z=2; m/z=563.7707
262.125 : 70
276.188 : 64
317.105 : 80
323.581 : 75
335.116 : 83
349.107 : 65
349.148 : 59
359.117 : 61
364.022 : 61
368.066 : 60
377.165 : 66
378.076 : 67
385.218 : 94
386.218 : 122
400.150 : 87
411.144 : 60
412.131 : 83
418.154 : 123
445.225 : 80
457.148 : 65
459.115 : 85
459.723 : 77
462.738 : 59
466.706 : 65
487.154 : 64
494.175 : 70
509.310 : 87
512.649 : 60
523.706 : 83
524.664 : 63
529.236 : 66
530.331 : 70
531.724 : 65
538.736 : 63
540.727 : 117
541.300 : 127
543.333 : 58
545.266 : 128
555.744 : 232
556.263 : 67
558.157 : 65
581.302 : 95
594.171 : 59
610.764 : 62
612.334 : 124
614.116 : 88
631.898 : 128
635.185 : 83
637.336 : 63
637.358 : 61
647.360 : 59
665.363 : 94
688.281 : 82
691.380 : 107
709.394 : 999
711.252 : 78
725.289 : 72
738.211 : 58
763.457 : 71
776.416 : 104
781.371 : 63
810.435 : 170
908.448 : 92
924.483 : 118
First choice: SDNTPAGVTHK 99%
Mods: none; Chemical formula: C46H75N15O18; Calculated monoisotopic mass: 1125.5415 Da; Intensity explained: 35%; Bonds covered: 6 of 10; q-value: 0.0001; Specificity: one end was not made by the enzyme; Stretches of unproven order: S1-D2, G7-V8, T9-K11
Peak assignments:
* 317.105 = b3+
* 385.218 = y3+
* 400.150 = b4-H2O+
* 418.154 = b4+
* 462.738 = y9++
* 541.300 = y5+
* 612.334 = y6+
* 691.380 = y7-H2O+
* 709.394 = y7+
* 725.289 = b8-NH3+
* 810.435 = y8+
* 924.483 = y9+

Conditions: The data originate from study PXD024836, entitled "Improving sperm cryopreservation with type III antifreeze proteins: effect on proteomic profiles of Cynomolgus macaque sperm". Recorded for this sample: organism: Macaca fascicularis; material: sperm. Peptides were produced with trypsin as the protease. Spectra were acquired on timsTOF Pro.